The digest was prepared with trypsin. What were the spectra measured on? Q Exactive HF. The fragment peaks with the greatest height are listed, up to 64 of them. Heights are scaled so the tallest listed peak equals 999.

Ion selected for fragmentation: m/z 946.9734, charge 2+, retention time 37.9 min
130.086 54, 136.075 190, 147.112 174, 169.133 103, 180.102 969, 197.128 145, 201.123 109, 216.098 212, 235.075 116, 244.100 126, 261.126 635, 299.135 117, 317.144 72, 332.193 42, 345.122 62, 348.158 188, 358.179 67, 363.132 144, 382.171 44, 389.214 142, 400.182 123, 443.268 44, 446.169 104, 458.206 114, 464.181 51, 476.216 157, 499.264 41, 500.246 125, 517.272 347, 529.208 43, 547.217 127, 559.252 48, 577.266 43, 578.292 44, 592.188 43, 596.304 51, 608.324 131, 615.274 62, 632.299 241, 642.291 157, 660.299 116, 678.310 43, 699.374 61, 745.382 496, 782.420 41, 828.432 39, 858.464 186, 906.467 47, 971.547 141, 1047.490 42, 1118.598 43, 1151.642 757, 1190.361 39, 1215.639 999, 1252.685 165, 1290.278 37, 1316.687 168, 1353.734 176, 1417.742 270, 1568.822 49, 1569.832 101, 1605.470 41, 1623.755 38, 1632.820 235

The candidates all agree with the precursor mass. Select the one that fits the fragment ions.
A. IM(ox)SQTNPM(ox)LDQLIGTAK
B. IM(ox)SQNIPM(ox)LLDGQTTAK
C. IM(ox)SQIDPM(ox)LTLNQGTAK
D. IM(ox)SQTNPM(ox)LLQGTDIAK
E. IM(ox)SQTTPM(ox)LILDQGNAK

The answer is IM(ox)SQTTPM(ox)LILDQGNAK, option E.

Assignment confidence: 99%
Peaks accounted for:
1215.639: y11
1151.642: y11-CH4SO
261.126: b2
745.382: y7
517.272: y5
1417.742: y13
632.299: y6
1632.820: y15
216.098: internal SQ
348.158: b3
858.464: y8
1353.734: y13-CH4SO
147.112: y1
1316.687: y12
1252.685: y12-CH4SO
476.216: b4
197.128: b2-CH4SO
363.132: internal M(ox)SQ
389.214: y4
971.547: y9
608.324: y11^2
500.246: y5-NH3
299.135: internal SQT-H2O
235.075: internal M(ox)S
660.299: b6-H2O
458.206: b4-H2O
201.123: y2-NH3
317.144: internal SQT
358.179: internal PM(ox)L
615.274: y6-NH3
345.122: internal M(ox)SQ-H2O
699.374: internal PM(ox)LILD
130.086: y1-NH3
464.181: internal M(ox)SQT
1568.822: y15-CH4SO
559.252: b5-H2O
678.310: b6
577.266: b5
1118.598: y10
332.193: y3